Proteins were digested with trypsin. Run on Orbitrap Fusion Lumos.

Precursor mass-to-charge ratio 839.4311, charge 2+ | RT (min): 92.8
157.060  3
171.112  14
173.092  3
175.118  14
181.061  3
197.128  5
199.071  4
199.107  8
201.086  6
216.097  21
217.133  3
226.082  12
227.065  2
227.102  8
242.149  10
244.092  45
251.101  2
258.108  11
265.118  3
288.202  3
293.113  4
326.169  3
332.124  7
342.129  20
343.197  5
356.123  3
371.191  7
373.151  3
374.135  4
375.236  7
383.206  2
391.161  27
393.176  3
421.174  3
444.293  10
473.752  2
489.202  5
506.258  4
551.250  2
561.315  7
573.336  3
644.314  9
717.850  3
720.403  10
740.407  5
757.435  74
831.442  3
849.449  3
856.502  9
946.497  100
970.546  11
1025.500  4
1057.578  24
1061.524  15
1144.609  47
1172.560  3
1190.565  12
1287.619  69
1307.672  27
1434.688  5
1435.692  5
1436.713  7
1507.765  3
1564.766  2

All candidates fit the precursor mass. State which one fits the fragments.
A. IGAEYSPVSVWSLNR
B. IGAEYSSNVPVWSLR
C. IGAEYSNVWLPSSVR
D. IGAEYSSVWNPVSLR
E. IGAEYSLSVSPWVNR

Answer: B (IGAEYSSNVPVWSLR).

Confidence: confident
Annotated peaks: b(2) 171.11, y(1) 175.12, b(3) 242.15, int(GAE) 258.11, y(2) 288.20, a(4) 343.20, b(4) 371.19, y(3) 375.24, int(PVW) 383.21, int(GAEY) 421.17, y(4) 561.32, y(6)-NH3 740.41, y(6) 757.44, y(7) 856.50, y(8) 970.55, y(9) 1057.58, y(10) 1144.61, y(11) 1307.67, y(12) 1436.71, y(14) 1564.77
Likely interfering peptide: NEFPEDPEFEAVVR/2 at m/z 839.39, with b(2) 244.09, b(3) 391.16, y(4) 444.29, y(5) 573.34, y(6) 720.40, y(7) 849.45, y(8) 946.50, y(9) 1061.52, y(10) 1190.57, y(11) 1287.62, y(12) 1434.69